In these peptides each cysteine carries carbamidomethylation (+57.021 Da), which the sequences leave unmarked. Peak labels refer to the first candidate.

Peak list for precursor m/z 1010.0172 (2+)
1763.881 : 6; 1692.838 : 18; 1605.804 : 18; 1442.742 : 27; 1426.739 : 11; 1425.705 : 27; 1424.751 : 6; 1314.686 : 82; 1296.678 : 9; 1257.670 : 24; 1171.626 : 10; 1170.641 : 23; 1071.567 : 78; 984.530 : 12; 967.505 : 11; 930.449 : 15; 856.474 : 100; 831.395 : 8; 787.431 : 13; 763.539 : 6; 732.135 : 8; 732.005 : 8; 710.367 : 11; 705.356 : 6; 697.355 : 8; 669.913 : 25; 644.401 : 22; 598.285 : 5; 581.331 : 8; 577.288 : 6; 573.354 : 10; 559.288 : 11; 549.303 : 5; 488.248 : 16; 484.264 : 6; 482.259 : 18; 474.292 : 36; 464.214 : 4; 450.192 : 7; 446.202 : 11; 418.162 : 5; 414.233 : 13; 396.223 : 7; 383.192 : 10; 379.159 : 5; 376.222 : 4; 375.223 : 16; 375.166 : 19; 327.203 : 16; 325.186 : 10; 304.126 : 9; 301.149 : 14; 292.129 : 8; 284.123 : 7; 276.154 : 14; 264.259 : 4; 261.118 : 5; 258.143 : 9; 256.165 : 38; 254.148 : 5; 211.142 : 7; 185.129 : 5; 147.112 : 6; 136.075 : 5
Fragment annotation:
147.112	y1 +K
276.154	y2 +E
644.401	y6
856.474	y8 +PD
984.530	y9 +Q
1071.567	y10 +S
1170.641	y11 +V
1257.670	y12 +S
1314.686	y13 +G
1442.742	y14 +Q
1605.804	y15 +Y
1692.838	y16 +S
1763.881	y17 +A
256.165	b3 +AAI
327.203	b4 +A
414.233	b5 +S
577.288	b6 +Y
705.356	b7 +Q
258.143	y2-H2O
967.505	y9-NH3
1296.678	y13-H2O
1424.751	y14-H2O
1425.705	y14-NH3
396.223	b5-H2O
559.288	b6-H2O
831.395	b9-H2O
549.303	a6
185.129	internal-AI
292.129	internal-YQ
379.159	internal-SYQ
581.331	internal-PDGVVI
136.075	imm(Y)
What it could be:
  AAIASYQGSVSQPDGVVIEK - 0.98
PTMs: none | Error: -6.0 ppm | Share of listed intensity explained: 65% | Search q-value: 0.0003 | Order not shown by the fragments: A1-I3, P13-D14, G15-I18

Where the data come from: enzyme=trypsin. The instrument was LTQ Orbitrap Elite, and the fragmentation method was HCD.